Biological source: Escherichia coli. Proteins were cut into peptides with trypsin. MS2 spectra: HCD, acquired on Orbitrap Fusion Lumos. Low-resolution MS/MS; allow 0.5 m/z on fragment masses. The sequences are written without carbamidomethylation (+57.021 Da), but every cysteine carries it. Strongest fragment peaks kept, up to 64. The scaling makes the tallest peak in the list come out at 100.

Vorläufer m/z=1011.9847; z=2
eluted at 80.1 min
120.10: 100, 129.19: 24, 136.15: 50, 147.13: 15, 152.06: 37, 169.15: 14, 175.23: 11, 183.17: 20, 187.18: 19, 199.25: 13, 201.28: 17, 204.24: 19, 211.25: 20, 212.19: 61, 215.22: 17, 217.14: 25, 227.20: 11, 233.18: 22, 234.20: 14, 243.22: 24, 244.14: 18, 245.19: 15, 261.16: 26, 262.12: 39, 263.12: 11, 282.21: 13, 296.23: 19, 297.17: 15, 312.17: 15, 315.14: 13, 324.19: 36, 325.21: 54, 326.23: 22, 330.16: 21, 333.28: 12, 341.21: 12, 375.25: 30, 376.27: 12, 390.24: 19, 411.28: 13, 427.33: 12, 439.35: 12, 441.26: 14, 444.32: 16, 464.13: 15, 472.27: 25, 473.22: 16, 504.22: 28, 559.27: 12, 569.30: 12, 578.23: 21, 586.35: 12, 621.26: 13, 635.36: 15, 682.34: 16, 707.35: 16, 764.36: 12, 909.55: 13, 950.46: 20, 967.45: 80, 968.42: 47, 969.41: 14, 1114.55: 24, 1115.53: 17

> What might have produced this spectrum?
- [-17.0265]-QVIFNPNLFPYENMEGK, probability 99%

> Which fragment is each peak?
147.13 [y1], 204.24 [y2], 333.28 [y3], 464.13 [y4], 578.23 [y5], 707.35 [y6], 967.45 [y8], 1114.55 [y9], 211.25 [b2], 324.19 [b3], 682.34 [b6], 909.55 [b8], 129.19 [y1-H2O], 187.18 [y2-NH3], 950.46 [y8-NH3], 183.17 [a2], 296.23 [a3], 120.10 [F immonium], 136.15 [Y immonium], 968.42 [y8 iso1], 1115.53 [y9 iso1]

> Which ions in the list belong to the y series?
y1, y2, y3, y4, y5, y6, y8 and y9.

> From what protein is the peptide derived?
UPF0227 protein YcfP (ycfP, P0A8E3), residues 85 to 101.